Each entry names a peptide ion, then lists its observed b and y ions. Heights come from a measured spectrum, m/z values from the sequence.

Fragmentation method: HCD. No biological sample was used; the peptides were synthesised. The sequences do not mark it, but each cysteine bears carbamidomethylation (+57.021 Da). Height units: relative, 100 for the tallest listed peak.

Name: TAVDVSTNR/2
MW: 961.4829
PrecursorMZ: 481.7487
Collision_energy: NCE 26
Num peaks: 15
173.092 62 b2
175.119 6 y1
272.160 16 b3
288.659 1 y5^2+
289.162 2 y2
387.187 17 b4
390.210 8 y3
395.706 18 y7^2+
477.242 53 y4
486.256 6 b5
576.310 38 y5
674.336 2 b7
691.337 100 y6
790.405 75 y7
861.442 5 y8

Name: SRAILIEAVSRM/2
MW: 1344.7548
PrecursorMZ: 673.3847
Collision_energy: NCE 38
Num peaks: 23
150.058 26 y1
244.140 60 b2
306.159 9 y2
315.178 23 b3
392.240 19 b7^2+
393.191 15 y3
427.758 11 b8^2+
428.262 19 b4
492.260 13 y4
541.346 36 b5
563.297 75 y5
598.859 74 b11^2+
629.869 9 y11^2+
654.430 42 b6
692.340 72 y6
783.472 92 b7
805.424 92 y7
854.509 81 b8
918.508 100 y8
953.578 45 b9
1031.592 45 y9
1040.610 17 b10
1102.629 79 y10

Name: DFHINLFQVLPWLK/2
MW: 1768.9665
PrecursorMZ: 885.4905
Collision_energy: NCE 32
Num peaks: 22
147.113 14 y1
260.197 19 y2
400.162 90 b3
446.276 11 y3
508.253 4 b8^2+
513.246 22 b4
543.329 100 y4
557.788 10 b9^2+
627.289 20 b5
656.413 19 y5
740.373 25 b6
754.443 17 y12^2+
755.481 3 y6
883.540 5 y7
887.441 14 b7
1015.500 19 b8
1030.608 15 y8
1114.568 31 b9
1143.693 5 y9
1227.652 26 b10
1257.735 30 y10
1370.819 15 y11